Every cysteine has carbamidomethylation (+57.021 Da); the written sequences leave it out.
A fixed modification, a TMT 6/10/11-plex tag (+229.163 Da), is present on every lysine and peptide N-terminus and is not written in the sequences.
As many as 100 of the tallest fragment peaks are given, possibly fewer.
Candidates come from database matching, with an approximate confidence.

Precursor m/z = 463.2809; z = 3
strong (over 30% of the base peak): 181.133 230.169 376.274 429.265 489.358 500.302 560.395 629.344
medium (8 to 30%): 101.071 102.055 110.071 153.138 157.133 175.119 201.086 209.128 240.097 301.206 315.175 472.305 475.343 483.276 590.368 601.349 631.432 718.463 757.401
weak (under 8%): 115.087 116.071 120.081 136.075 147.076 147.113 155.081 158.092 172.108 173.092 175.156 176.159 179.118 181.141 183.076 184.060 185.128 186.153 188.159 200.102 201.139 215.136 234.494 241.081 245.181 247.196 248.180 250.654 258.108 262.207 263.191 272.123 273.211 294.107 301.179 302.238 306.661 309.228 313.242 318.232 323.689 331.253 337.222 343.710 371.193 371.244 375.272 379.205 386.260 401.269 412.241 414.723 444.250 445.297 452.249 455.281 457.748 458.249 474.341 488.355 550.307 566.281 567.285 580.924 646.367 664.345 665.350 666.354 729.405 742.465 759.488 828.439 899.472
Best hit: AQAEQAALK (almost certain)
Modifications: only the fixed ones
Elemental formula: C55[13C]8H108N14[15N]2O18
Calculated monoisotopic mass: 1386.8237 Da
Error: -2.0 ppm
Backbone bonds with an ion: 8 of 8
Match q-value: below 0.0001
From protein: Plectin (Plec, Q9QXS1)
Protein positions: 2295-2303
Taxon: Mus musculus
Order not shown by the fragments: none
Peak assignments: 101.071 is imm Q; 102.055 is imm E; 157.133 is int. AL-CO; 172.108 is int. QA-CO; 173.092 is int. AE-CO; 183.076 is int. AE-H2O; 185.128 is int. AL; 200.102 is int. QA; 201.086 is int. AE; 230.169 is whole tag; 240.097 is int. EQ-H2O; 245.181 is y2 2+; 258.108 is int. EQ; 273.211 is a1; 301.206 is b1; 376.274 is y1; 401.269 is a2; 412.241 is b2-NH3; 429.265 is b2; 472.305 is a3; 483.276 is b3-NH3; 489.358 is y2; 500.302 is b3; 560.395 is y3; 601.349 is a4; 629.344 is b4; 631.432 is y4; 729.405 is a5; 742.465 is y5-NH3; 757.401 is b5; 759.488 is y5; 828.439 is b6; 899.472 is b7

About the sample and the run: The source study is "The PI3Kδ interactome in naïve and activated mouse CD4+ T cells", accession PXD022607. In terms of species, the sample is from Mus musculus. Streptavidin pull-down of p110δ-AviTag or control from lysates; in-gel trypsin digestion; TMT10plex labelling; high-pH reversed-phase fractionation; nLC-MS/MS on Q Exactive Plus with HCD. Conditions of this sample: material: CD4+ T cell blasts; extract: streptavidin affinity purification; mixed: p110δ-AviTag vs control pull-down, unstimulated vs TCR-stimulated. The digesting enzyme was trypsin. Setup: Q Exactive Plus, HCD.